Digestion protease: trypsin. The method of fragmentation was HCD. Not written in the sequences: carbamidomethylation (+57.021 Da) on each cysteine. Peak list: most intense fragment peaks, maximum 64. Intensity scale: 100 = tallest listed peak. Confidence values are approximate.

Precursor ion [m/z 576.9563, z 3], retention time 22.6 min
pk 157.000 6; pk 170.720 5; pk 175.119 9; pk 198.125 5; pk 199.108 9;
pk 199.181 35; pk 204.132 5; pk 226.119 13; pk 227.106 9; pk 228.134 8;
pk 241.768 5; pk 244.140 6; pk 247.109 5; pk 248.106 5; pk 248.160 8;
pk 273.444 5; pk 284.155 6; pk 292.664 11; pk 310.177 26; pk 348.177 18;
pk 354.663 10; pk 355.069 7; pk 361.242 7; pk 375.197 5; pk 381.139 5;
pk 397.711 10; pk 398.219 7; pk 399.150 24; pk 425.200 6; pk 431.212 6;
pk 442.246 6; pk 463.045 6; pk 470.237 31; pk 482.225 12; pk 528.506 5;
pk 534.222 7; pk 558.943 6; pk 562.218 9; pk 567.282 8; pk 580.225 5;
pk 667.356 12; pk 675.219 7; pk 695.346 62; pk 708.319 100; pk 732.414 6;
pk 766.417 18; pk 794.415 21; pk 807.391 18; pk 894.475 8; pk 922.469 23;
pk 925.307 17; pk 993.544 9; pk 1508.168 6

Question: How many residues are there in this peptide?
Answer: Peptide length = 15 residues.

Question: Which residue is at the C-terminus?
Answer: Lysine, symbol K.

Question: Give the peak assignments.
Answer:
| m/z | ion |
|---|---|
| 310.177 | y(2)+ +YK |
| 425.200 | y(3)+ +D |
| 482.225 | y(4)+ +G |
| 708.319 | y(6)+ +PE |
| 354.663 | y(6)++ |
| 807.391 | y(7)+ +V |
| 244.140 | b(2)+ +SR |
| 470.237 | b(4)+ +PE |
| 567.282 | b(5)+ +P |
| 695.346 | b(6)+ +Q |
| 348.177 | b(6)++ |
| 794.415 | b(7)+ +V |
| 397.711 | b(7)++ |
| 922.469 | b(8)+ +Q |
| 227.106 | b(4)-NH3++ |
| 667.356 | a(6)+ |
| 766.417 | a(7)+ |
| 894.475 | a(8)+ |
| 198.125 | internal PQ-CO |
| 226.119 | internal PQ |
| 228.134 | internal QV |
| 399.150 | internal PEGD |
| 562.218 | internal PEGDY |

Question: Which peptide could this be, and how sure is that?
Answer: SRPEPQVQVPEGDYK, 99%